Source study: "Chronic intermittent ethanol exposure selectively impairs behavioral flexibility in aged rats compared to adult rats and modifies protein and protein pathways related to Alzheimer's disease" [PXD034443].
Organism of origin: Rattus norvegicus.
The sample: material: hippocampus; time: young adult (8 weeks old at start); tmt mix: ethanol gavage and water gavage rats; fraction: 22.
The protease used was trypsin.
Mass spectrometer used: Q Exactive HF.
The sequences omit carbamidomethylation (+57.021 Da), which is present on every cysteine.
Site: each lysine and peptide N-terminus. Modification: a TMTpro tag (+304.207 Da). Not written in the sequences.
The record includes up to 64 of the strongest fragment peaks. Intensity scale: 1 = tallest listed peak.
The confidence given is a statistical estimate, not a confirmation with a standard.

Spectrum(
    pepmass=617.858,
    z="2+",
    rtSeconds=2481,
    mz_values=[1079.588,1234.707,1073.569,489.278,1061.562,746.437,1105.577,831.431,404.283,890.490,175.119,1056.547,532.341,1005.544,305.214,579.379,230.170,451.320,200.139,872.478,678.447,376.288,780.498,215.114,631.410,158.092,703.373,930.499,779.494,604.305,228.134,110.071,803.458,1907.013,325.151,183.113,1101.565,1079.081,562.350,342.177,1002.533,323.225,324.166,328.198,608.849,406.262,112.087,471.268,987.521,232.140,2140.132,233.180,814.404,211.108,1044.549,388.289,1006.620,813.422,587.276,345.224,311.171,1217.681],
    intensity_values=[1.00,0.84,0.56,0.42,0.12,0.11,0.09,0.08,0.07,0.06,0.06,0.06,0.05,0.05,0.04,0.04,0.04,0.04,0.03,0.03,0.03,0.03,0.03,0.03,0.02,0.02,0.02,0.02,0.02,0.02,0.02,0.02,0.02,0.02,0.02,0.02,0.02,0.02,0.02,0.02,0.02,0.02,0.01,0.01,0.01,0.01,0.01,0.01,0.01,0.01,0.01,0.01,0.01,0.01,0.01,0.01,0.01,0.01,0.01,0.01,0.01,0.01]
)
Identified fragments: 175.119 (y1 +R) | 232.140 (y2 +G) | 345.224 (y3 +I) | 489.278 (y5 +GS) | 604.305 (y6 +D) | 703.373 (y7 +V) | 831.431 (y8 +Q) | 404.283 (b1 +V) | 532.341 (b2 +Q) | 631.410 (b3 +V) | 746.437 (b4 +D) | 803.458 (b5 +G) | 890.490 (b6 +S) | 158.092 (y1-NH3) | 215.114 (y2-NH3) | 328.198 (y3-NH3) | 471.268 (y5-H2O) | 587.276 (y6-NH3) | 813.422 (y8-H2O) | 814.404 (y8-NH3) | 872.478 (b6-H2O) | 376.288 (a1) | 608.849 (precursor-H2O++) | 1234.707 (precursor) | 112.087 (R-NH3 immonium) | 305.214 (whole tag)
Sequences that fit:
#1 VQVDGSIGR (prob. 99%)
Molecular formula: C46[13C]7H92N14[15N]2O17
Explained intensity: 45%
Cleavages seen: 8 of 8
Measured neutral mass: 1233.701 Da
Order taken from the database: none